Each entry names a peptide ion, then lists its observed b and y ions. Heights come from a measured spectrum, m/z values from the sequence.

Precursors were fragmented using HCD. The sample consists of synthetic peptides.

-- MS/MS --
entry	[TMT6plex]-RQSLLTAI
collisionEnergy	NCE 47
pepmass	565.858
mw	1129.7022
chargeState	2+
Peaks
132.10: 86% y1 / 203.14: 46% y2 / 357.73: 100% b4++ / 386.27: 50% b1 /
414.27: 63% b5++ / 464.79: 25% b6++ / 500.31: 5% b7++ / 514.33: 9% b2 /
601.36: 54% b3 / 714.45: 77% b4 / 827.53: 23% b5 / 928.58: 9% b6

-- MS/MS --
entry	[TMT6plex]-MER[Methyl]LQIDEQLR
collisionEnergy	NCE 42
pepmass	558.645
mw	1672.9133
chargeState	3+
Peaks
175.12: 72% y1 / 288.20: 8% y2 / 330.69: 15% b3++ / 361.21: 84% b1 /
387.23: 2% b4++ / 416.26: 19% y3 / 451.26: 14% b5++ / 490.25: 100% b2 /
507.80: 4% b6++ / 545.30: 100% y4 / 565.32: 70% b7++ / 592.84: 28% y9++ /
629.84: 31% b8++ / 660.33: 39% y5 / 660.37: 2% b3 / 693.87: 18% b9++ /
750.41: 11% b10++ / 773.42: 20% y6 / 901.47: 10% y7 / 901.51: 2% b5 /
1014.56: 8% y8 / 1129.62: 3% b7 / 1258.67: 2% b8

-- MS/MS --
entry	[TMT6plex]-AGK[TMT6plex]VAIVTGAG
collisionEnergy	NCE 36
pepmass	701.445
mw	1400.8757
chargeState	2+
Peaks
147.08: 4% y2 / 204.10: 2% y3 / 301.21: 4% b1 / 305.15: 5% y4 /
404.21: 1% y5 / 443.30: 79% b5++ / 499.84: 100% b6++ / 549.38: 73% b7++ /
599.90: 36% b8++ / 628.41: 35% b9++ / 663.93: 18% b10++ / 715.49: 3% b3 /
814.56: 4% b4 / 885.59: 9% b5 / 998.68: 7% b6 / 1097.74: 3% b7 /
1101.68: 2% y10

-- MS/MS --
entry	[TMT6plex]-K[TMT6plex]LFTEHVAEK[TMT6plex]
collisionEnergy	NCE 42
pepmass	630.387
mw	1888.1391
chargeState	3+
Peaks
294.22: 15% b1++ / 350.76: 15% b2++ / 376.28: 58% y1 / 406.75: 4% y5++ /
424.29: 19% b3++ / 474.82: 23% b4++ / 505.32: 29% y2 / 539.34: 75% b5++ /
576.36: 100% y3 / 587.43: 21% b1 / 607.87: 51% b6++ / 657.40: 11% b7++ /
675.42: 41% y4 / 692.92: 4% b8++ / 700.51: 8% b2 / 757.44: 2% b9++ /
812.48: 12% y5 / 847.58: 8% b3 / 948.63: 10% b4 / 1042.57: 4% y7 /
1077.67: 19% b5 / 1214.73: 4% b6

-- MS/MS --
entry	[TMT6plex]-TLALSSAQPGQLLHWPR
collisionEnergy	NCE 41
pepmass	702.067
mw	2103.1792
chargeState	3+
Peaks
175.12: 18% y1 / 272.17: 25% y2 / 298.16: 3% y4++ / 331.22: 21% b1 /
444.30: 38% b2 / 458.25: 14% y3 / 475.27: 2% y7++ / 515.34: 100% b3 /
595.31: 15% y4 / 628.42: 35% b4 / 708.39: 12% y5 / 715.46: 22% b5 /
802.49: 14% b6 / 821.48: 8% y6 / 873.52: 5% b7 / 949.54: 3% y7 /
1001.58: 5% b8 / 1006.56: 8% y8 / 1103.61: 23% y9

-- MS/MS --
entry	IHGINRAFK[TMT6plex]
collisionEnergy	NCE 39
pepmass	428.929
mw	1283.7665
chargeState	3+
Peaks
251.15: 13% b2 / 308.17: 4% b3 / 375.74: 1% y4++ / 376.28: 14% y1 /
432.77: 4% y5++ / 489.31: 9% y6++ / 517.82: 100% y7++ / 523.34: 11% y2 /
586.35: 9% y8++ / 594.38: 9% y3

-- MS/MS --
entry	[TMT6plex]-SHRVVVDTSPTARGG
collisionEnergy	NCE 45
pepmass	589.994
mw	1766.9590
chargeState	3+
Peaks
133.06: 9% y2 / 279.65: 12% y6++ / 289.16: 7% y3 / 305.68: 60% b3++ /
317.20: 30% b1 / 355.22: 19% b4++ / 360.20: 16% y4 / 404.75: 25% b5++ /
454.29: 28% b6++ / 461.25: 21% y5 / 511.80: 100% b7++ / 558.30: 58% y6 /
562.32: 25% b8++ / 605.84: 39% b9++ / 645.33: 28% y7 / 746.38: 98% y8 /
861.41: 30% y9 / 960.47: 33% y10 / 1059.54: 19% y11 / 1158.61: 16% y12

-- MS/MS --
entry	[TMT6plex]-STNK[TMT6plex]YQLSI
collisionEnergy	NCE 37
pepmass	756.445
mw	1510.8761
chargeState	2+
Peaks
132.10: 1% y1 / 219.13: 4% y2 / 317.20: 10% b1 / 418.25: 5% b2 /
445.28: 16% b4++ / 526.81: 28% b5++ / 532.29: 5% b3 / 590.84: 100% b6++ /
647.38: 36% b7++ / 690.90: 22% b8++ / 889.55: 3% b4 / 980.60: 2% y6 /
1052.61: 2% b5 / 1094.64: 2% y7 / 1180.67: 2% b6 / 1195.69: 3% y8